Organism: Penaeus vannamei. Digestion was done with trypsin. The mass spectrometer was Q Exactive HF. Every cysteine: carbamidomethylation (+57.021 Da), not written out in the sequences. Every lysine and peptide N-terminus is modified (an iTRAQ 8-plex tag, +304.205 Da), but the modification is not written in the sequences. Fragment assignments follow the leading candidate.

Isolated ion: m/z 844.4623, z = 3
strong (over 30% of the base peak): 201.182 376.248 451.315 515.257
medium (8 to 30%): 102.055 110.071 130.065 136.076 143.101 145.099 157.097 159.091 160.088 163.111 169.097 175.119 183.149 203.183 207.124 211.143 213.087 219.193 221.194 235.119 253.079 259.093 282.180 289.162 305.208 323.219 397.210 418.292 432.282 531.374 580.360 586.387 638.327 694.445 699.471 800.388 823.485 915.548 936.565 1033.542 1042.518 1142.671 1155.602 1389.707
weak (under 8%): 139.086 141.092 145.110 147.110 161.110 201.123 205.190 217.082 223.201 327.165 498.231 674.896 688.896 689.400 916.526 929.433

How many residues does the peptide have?
20 amino acid residues.

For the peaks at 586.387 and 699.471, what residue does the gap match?
The peaks are 113.084 apart, matching leucine or isoleucine (L/I) with residue mass 113.084.

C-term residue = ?
Arginine (R).

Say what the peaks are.
175.12 [y1 +R] | 289.16 [y2 +N] | 515.26 [y4 +PE] | 800.39 [y7 +GLD] | 929.43 [y8 +E] | 1042.52 [y9 +L] | 1155.60 [y10 +L] | 1389.71 [y12 +PH] | 376.25 [b1 +A] | 586.39 [b3 +PI] | 699.47 [b4 +I] | 915.55 [b6 +SE] | 1142.67 [b8 +IN] | 688.90 [b10++ +PH] | 498.23 [y4-NH3] | 102.06 [Imm-E] | 110.07 [Imm-H] | 689.40 [b10++ iso1]

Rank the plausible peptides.
1. APIISEINPHLLEGLDPENR, probability 99%

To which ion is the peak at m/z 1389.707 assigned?
m/z: 1389.707 | Ion: y12 | Description: the last 12 residues (PHLLEGLDPENR), charge 1+

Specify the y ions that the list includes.
y1, y2, y4, y7, y8, y9, y10 and y12.

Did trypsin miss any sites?
No missed sites.